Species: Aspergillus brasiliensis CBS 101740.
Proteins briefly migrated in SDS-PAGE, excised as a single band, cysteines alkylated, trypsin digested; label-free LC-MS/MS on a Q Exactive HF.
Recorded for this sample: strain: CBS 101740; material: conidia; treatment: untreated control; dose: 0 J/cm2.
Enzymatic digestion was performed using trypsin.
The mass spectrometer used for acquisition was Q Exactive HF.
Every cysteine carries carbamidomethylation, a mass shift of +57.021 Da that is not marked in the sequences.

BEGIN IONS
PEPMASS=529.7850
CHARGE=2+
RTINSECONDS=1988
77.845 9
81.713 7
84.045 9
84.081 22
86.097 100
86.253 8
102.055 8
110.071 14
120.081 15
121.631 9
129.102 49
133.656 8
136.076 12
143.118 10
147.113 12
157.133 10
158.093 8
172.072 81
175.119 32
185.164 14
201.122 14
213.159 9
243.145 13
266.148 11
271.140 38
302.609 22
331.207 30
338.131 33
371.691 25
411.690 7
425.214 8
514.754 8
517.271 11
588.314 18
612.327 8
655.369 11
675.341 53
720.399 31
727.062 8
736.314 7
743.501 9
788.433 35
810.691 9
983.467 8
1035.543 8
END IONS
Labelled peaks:
175.119,y1 +R
331.207,y3 +VG
517.271,y5 +AD
588.314,y6 +A
675.341,y7 +S
788.433,y8 +L
172.072,b2 +GN
271.140,b3 +V
158.093,y1-NH3
243.145,a3
185.164,VL-CO internal
201.122,LS internal
213.159,VL internal
86.097,L/I immonium
Call: GNVLSAADVGR
Estimated probability: 0.99
Molecular formula: C43H75N15O16
Bond coverage: 7 of 10
Protein's organism: Aspergillus brasiliensis
Observed mass: 1057.555 Da
Order not fixed by the main ion series: G1-N2, A7-D8, V9-G10